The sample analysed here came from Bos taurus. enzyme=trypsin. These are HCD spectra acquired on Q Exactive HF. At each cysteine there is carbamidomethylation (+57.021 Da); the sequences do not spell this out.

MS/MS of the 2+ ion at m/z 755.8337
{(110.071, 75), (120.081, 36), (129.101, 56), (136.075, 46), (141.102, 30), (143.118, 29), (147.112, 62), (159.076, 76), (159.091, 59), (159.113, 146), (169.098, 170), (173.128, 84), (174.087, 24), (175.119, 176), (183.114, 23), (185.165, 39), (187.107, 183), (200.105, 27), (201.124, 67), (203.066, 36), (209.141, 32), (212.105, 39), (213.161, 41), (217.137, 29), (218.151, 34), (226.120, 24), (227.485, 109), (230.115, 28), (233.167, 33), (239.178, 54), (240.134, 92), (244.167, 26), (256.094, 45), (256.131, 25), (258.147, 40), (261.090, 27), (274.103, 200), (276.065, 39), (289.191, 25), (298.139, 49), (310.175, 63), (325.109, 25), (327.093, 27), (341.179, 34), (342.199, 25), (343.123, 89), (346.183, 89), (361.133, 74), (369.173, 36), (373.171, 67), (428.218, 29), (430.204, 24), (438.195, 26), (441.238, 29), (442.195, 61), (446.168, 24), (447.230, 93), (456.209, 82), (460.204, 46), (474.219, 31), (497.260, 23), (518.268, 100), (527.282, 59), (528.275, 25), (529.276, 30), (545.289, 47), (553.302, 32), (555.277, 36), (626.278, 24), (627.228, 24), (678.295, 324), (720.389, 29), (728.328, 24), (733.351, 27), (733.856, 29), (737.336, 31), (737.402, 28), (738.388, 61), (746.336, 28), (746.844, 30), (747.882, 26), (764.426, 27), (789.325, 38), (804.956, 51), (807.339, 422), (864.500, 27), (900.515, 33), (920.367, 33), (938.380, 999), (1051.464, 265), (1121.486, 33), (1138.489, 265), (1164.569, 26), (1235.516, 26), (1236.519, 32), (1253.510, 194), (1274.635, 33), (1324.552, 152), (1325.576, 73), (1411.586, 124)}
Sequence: VSADSIMECATGNR
Est. probability: 0.99
Calculated monoisotopic mass: 1509.6552 Da; Mass error: -1.5 ppm; Explained intensity: 68%; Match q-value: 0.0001; Protein's organism: Bos taurus; Residues the ladder does not order: G12-N13
Identified fragments: 175.119 is y1 | 346.183 is y3 | 447.230 is y4 | 518.268 is y5 | 678.295 is y6 | 807.339 is y7 | 938.380 is y8 | 1051.464 is y9 | 1138.489 is y10 | 1253.510 is y11 | 1324.552 is y12 | 1411.586 is y13 | 187.107 is b2 | 258.147 is b3 | 373.171 is b4 | 460.204 is b5 | 430.204 is y4-NH3 | 789.325 is y7-H2O | 920.367 is y8-H2O | 1121.486 is y10-NH3 | 1235.516 is y11-H2O | 169.098 is b2-H2O | 240.134 is b3-H2O | 442.195 is b5-H2O | 555.277 is b6-H2O | 159.113 is a2 | 159.076 is internal SA | 173.128 is internal SI-CO | 183.114 is internal SI-H2O | 201.124 is internal SI | 203.066 is internal DS | 212.105 is internal ATG-H2O | 230.115 is internal ATG | 256.094 is internal SAD-H2O | 261.090 is internal ME | 274.103 is internal SAD | 361.133 is internal SADS | 1236.519 is y11-H2O 13C